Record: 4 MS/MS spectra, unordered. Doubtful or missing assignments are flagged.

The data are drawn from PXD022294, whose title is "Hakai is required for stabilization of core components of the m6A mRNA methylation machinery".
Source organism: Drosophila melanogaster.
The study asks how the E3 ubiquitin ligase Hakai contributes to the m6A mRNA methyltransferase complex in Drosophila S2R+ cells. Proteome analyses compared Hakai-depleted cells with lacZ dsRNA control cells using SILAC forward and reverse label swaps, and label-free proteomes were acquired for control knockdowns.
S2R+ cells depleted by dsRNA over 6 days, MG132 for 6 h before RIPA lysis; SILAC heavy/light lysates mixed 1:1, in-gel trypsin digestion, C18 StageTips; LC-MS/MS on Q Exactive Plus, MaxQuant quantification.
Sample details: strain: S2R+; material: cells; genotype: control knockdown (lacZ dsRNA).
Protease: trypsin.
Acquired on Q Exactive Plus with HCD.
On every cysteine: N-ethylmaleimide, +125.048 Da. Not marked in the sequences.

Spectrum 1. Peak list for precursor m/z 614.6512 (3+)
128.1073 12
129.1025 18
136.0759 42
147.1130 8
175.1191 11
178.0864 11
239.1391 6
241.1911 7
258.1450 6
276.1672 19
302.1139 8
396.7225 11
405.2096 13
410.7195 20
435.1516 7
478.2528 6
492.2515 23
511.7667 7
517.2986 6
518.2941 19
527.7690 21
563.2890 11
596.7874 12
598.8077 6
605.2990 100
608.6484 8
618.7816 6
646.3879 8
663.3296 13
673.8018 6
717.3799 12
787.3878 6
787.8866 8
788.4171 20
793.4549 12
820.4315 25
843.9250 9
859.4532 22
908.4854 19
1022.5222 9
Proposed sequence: [+42.0106]-LLEREHYAAAEIQEK (prob. 85%)
Matched peaks: 136.0759 = immonium Y, 820.4315 = b6, 492.2515 = b7(2+), 859.4532 = y8, 527.7690 = b8(2+), 410.7195 = b6(2+), 788.4171 = y7, 129.1025 = y1-H2O, 663.3296 = b11(2+), 717.3799 = y6, 128.1073 = a1, 563.2890 = b9(2+), 1022.5222 = y9, 843.9250 = y14(2+), 608.6484 = precursor-H2O(3+), 787.8866 = y13(2+) isotope, 147.1130 = y1, 511.7667 = y9(2+), 241.1911 = a2, 258.1450 = y2-H2O, 787.3878 = y13(2+), 517.2986 = y4, 598.8077 = b10(2+)

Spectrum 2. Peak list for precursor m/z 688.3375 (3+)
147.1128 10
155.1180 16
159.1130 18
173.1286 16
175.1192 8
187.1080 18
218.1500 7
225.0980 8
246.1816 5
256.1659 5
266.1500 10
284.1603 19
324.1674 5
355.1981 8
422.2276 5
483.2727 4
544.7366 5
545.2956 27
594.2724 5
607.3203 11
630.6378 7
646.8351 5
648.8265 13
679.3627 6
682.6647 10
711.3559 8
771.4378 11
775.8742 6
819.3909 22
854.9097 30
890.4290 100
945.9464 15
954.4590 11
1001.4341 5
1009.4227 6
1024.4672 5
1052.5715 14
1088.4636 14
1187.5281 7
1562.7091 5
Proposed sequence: [+42.0106]-LQAASEESYRDPTNLQAK (prob. 80%)
Matched peaks: 890.4290 = y16(2+), 854.9097 = y15(2+), 819.3909 = y14(2+), 284.1603 = b2, 945.9464 = y17-NH3(2+), 771.4378 = y7, 954.4590 = y17(2+), 266.1500 = b2-H2O, 147.1128 = y1, 682.6647 = precursor-NH3(3+), 711.3559 = y12(2+), 355.1981 = b3, 218.1500 = y2, 775.8742 = y13(2+), 646.8351 = y11(2+), 256.1659 = a2

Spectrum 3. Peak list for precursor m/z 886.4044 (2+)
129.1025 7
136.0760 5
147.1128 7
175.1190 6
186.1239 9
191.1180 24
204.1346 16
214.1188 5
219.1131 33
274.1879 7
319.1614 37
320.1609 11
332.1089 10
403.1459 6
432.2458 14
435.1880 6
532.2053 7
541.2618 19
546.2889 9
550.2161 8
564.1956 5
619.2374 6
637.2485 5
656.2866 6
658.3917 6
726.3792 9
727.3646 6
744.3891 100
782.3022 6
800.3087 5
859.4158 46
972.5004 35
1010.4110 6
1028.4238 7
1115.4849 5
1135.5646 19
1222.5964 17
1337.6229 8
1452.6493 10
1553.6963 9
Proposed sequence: FATDDSYLDPTNLN[+0.9840]GK (prob. 99%)
Matched peaks: 744.3891 = y7, 859.4158 = y8, 319.1614 = y3, 972.5004 = y9, 219.1131 = b2, 191.1180 = a2, 1135.5646 = y10, 541.2618 = PTNLN[+0.9840] internal, 1222.5964 = y11, 204.1346 = y2, 432.2458 = y4, 320.1609 = b3, 1452.6493 = y13, 332.1089 = TDD internal, 1553.6963 = y14, 546.2889 = y5, 186.1239 = y2-H2O, 726.3792 = y7-H2O, 550.2161 = b5, 1337.6229 = y12, 129.1025 = y1-H2O, 1028.4238 = b9, 532.2053 = b5-H2O, 147.1128 = y1, 1010.4110 = b9-H2O, 727.3646 = y7-NH3, 435.1880 = b4, 403.1459 = ATDD internal, 782.3022 = b7-H2O, 619.2374 = b6-H2O, 800.3087 = b7, 136.0760 = immonium Y, 637.2485 = b6

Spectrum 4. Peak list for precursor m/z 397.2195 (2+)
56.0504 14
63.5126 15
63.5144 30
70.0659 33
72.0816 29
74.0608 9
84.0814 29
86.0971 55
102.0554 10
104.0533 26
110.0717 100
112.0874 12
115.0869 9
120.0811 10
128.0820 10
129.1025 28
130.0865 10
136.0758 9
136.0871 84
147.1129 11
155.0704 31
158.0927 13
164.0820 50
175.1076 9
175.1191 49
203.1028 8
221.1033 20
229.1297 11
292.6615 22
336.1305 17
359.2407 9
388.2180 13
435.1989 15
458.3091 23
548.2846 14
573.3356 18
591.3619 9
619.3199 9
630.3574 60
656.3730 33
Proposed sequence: [+26.0157]-HGDVIAR (prob. 85%)
Matched peaks: 110.0717 = immonium H, 136.0871 = a1, 630.3574 = y6, 86.0971 = immonium L/I, 164.0820 = b1, 175.1191 = y1, 72.0816 = immonium V, 458.3091 = y4, 221.1033 = b2, 573.3356 = y5, 336.1305 = b3, 435.1989 = b4, 548.2846 = b5, 158.0927 = y1-NH3, 388.2180 = precursor-H2O(2+), 112.0874 = immonium R-NH3, 229.1297 = y2-NH3, 359.2407 = y3, 619.3199 = b6